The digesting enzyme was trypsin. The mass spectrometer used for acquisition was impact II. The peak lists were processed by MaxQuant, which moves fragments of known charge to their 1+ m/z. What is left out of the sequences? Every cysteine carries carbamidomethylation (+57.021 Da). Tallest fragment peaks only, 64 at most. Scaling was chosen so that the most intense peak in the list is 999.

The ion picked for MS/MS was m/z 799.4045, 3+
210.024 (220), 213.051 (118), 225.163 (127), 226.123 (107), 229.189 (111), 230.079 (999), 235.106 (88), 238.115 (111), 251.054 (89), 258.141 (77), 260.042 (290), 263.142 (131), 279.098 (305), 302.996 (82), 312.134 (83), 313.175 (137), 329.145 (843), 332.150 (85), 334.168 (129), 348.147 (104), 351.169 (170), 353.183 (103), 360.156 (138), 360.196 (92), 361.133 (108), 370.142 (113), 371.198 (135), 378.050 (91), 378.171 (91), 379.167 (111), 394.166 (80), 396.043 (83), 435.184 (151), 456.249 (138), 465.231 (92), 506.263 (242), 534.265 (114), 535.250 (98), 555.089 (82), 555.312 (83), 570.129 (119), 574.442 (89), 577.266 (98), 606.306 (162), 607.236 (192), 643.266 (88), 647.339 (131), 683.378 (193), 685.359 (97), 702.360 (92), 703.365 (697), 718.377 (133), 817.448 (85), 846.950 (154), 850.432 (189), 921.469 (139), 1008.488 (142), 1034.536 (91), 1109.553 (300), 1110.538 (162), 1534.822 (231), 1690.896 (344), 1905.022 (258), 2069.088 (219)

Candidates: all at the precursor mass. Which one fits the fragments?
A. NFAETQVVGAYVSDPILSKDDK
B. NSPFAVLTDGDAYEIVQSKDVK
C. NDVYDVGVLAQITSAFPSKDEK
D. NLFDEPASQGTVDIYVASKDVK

C. Count of matched b and y ions: 0 for A, 0 for B, 14 for C and 0 for D.

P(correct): 99%
Ion assignments: 606.306 is y5+; 703.365 is y6+ +P; 850.432 is y7+ +F; 921.469 is y8+ +A; 1008.488 is y9+ +S; 1109.553 is y10+ +T; 1534.822 is y14+; 817.448 is y15++ +V; 1690.896 is y16+ +G; 1905.022 is y18+ +DV; 1034.536 is y19++ +Y; 230.079 is b2+ +ND; 329.145 is b3+ +V; 607.236 is b5+ +YD; 258.141 is y2-H2O+; 685.359 is y6-H2O+; 702.360 is y13-H2O++; 213.051 is b2-NH3+; 263.142 is int(VY); 279.098 is int(YD)